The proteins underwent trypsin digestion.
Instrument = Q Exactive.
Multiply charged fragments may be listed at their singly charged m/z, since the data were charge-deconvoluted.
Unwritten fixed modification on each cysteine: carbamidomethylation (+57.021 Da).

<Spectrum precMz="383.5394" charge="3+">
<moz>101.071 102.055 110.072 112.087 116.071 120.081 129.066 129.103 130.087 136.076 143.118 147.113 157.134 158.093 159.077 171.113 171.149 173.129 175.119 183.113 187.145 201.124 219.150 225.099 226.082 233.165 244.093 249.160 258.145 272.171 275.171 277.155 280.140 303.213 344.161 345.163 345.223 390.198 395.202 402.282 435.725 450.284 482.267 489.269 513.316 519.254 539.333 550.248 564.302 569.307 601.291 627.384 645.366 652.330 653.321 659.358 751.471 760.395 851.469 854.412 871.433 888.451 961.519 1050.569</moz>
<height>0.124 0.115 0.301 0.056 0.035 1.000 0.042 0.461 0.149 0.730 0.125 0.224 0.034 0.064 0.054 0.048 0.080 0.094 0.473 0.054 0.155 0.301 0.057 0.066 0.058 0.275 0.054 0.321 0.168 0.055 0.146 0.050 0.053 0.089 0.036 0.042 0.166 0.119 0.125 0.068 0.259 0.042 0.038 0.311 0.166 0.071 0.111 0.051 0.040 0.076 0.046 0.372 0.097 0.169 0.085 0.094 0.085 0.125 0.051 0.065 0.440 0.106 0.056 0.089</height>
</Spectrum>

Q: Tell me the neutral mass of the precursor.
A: The m/z less the proton mass (1.00728), all multiplied by 3, is 1147.596 Da.

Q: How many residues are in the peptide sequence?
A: Residue count: 9.

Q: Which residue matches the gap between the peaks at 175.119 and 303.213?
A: Peak-to-peak difference 128.094; matches lysine (K), residue mass 128.095.

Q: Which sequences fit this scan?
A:
  FIQDNEVKR, probability 0.99

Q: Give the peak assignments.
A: 175.119 (y1) | 303.213 (y2) | 402.282 (y3) | 645.366 (y5) | 760.395 (y6) | 888.451 (y7) | 158.093 (y1-NH3) | 513.316 (y4-H2O) | 871.433 (y7-NH3) | 435.725 (y7-H2O++) | 233.165 (a2) | 101.071 (immonium Q) | 102.055 (immonium E) | 112.087 (immonium R-NH3) | 120.081 (immonium F)

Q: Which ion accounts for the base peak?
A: m/z 120.081 represents immonium F, namely the immonium ion of phenylalanine.

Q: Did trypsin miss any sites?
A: Missed sites: 1, after K8.